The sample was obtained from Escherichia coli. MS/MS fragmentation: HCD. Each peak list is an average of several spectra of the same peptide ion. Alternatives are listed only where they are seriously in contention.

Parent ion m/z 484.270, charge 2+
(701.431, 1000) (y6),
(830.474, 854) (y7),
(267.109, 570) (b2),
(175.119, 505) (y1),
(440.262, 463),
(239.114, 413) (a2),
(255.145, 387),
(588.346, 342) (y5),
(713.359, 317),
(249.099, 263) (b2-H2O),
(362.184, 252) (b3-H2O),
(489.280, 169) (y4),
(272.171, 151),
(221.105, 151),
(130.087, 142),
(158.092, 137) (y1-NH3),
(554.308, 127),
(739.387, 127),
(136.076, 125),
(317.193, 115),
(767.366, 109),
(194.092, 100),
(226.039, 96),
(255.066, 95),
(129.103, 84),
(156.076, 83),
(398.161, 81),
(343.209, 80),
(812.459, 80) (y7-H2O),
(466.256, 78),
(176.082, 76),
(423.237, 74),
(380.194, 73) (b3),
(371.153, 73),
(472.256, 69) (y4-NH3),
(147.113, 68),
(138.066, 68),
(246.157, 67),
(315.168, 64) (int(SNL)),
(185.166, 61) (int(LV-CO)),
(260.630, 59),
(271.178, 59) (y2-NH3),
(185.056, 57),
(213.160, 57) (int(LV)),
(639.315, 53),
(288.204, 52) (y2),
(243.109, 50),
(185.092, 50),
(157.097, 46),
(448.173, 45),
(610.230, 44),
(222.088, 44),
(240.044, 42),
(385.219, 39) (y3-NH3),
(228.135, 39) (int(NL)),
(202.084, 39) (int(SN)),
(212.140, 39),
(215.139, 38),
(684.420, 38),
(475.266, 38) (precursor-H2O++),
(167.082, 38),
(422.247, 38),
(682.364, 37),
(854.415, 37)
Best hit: HELVSNLR
Est. probability: 99%
Mods: none
Elemental formula: C41H70N14O13
Calculated monoisotopic mass: 966.5247 Da
Matched intensity: 56%
Bond coverage: 6 of 7
Protein's organism: Escherichia coli
Stretches of unproven order: S5-N6